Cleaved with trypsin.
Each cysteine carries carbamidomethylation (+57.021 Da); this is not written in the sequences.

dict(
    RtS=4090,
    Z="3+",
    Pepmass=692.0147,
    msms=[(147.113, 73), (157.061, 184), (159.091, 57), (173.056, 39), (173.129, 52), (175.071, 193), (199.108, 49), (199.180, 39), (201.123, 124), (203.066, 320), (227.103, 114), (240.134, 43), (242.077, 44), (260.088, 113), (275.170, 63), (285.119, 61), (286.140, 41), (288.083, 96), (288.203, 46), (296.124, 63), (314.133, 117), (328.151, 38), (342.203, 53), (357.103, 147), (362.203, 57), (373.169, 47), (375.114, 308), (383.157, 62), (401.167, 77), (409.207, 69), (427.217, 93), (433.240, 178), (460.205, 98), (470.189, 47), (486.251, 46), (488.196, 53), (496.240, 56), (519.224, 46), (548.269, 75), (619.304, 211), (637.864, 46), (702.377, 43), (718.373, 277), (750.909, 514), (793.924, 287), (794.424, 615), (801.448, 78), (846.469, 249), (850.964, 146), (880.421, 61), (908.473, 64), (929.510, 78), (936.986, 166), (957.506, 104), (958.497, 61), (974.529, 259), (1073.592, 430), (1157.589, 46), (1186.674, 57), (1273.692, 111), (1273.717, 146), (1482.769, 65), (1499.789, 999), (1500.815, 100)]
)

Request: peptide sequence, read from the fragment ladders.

Precursor: m/z 692.0147; charge: 3+; neutral mass: 2073.022 Da.

The y ions, taken from the C-terminus, build up from water plus a proton (19.018):
y1 147.113: +128.095 = K
y? 275.170: +128.057 = a gap that fits Q, or A + G (order open)
y? 362.203: +87.033 = S
y? 433.240: +71.037 = A
y? 548.269: +115.029 = D
y? 619.304: +71.035 = A
y? 718.373: +99.069 = V
y? 846.469: +128.096 = K
y? 974.529: +128.060 = Q
y? 1073.592: +99.063 = V
y? 1186.674: +113.082 = L/I
y? 1273.717: +87.043 = S
From the last y ion to the whole peptide (MH+): 800.31 = residues left unassigned

We read the b series from the N-terminus, starting from a proton (1.007):
b2 203.066: +202.059 = a gap that fits A + M, or D + S (order open)
b3 260.088: +57.022 = G
b4 375.114: +115.026 = D
b5 488.196: +113.082 = L/I

b 488.196 plus y 1273.717 differs from the neutral mass plus two protons by 313.12 = residues left unassigned

These steps get as far as {202.059}GDL{313.12}SLVQKVADAS{128.057}K, leaving the gaps open. Leu and Ile weigh the same, so both are written L.

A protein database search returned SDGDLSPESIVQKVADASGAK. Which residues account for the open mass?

SD accounts for the 202.059 gap (calc. 202.059).
SPE accounts for the 313.12 gap (calc. 313.127).
GA accounts for the 128.057 gap (calc. 128.059).
The whole peptide comes to 2073.023 Da, against 2073.022 measured.

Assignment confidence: 0.99
Assignments: 147.113 = y1 | 173.056 = int(DG) | 175.071 = a2 | 199.108 = int(PE-28) | 201.123 = y2-17 | 203.066 = b2 | 227.103 = int(PE) | 242.077 = b3-18 | 260.088 = b3 | 275.170 = y3 | 286.140 = int(GDL) | 288.083 = int(DGD) | 296.124 = int(SPE-18) | 314.133 = int(SPE) | 357.103 = b4-18 | 362.203 = y4 | 373.169 = int(GDLS) | 375.114 = b4 | 401.167 = int(DGDL) | 427.217 = int(LSPE) | 433.240 = y5 | 460.205 = a5 | 470.189 = b5-18 | 488.196 = b5 | 548.269 = y6 | 619.304 = y7 | 718.373 = y8 | 793.924 = y16^2 | 846.469 = y9 | 957.506 = y10-17 | 974.529 = y10 | 1073.592 = y11 | 1186.674 = y12 | 1273.717 = y13 | 1482.769 = y15-17 | 1499.789 = y15